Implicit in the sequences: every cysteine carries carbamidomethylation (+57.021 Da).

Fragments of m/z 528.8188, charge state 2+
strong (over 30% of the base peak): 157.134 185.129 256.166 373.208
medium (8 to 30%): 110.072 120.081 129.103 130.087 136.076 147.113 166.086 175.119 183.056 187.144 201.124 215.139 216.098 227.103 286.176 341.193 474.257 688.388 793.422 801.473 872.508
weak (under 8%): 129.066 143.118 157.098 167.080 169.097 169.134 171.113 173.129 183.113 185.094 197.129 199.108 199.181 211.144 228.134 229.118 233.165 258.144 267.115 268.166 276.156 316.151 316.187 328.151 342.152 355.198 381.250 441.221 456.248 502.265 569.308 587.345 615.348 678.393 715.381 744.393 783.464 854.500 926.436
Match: ALALTITPEK
ID confidence: secure
Formula: C48H85N11O15; Calculated mass: 1055.6227 Da; Mass error: +0.4 ppm; Matched intensity: 67%; Bond coverage: 8 of 9; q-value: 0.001; Observed mass: 1055.623 Da; Order not shown by the fragments: A1-L2
Assigned peaks: 129.103 = y(1)-18, 130.087 = y(1)-17, 147.113 = y(1), 157.134 = a(2), 171.113 = TP-28 internal, 185.129 = b(2), 187.144 = LT-28 internal, 197.129 = LT-18 internal, 199.108 = TP internal, 215.139 = LT internal, 227.103 = PE internal, 256.166 = b(3), 258.144 = y(2)-18, 268.166 = ALT-18 internal, 276.156 = y(2), 286.176 = ALT internal, 316.187 = TIT internal, 328.151 = TPE internal, 355.198 = y(3)-18, 373.208 = y(3), 456.248 = y(4)-18, 474.257 = y(4), 587.345 = y(5), 688.388 = y(6), 783.464 = y(7)-18, 801.473 = y(7), 854.500 = y(8)-18, 872.508 = y(8)

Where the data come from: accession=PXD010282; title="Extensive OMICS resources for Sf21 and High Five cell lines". The study's record names Spodoptera frugiperda and Trichoplusia ni. Recorded for this sample: strain: Sf21; material: cells; extract: tryptic peptides, high pH reversed-phase prefractionated; method: MaxQuant Andromeda peak list, HCD FTMS. Digestion protease: trypsin. Peaks come from MaxQuant's processed lists, in which most multiply charged fragments are given as 1+.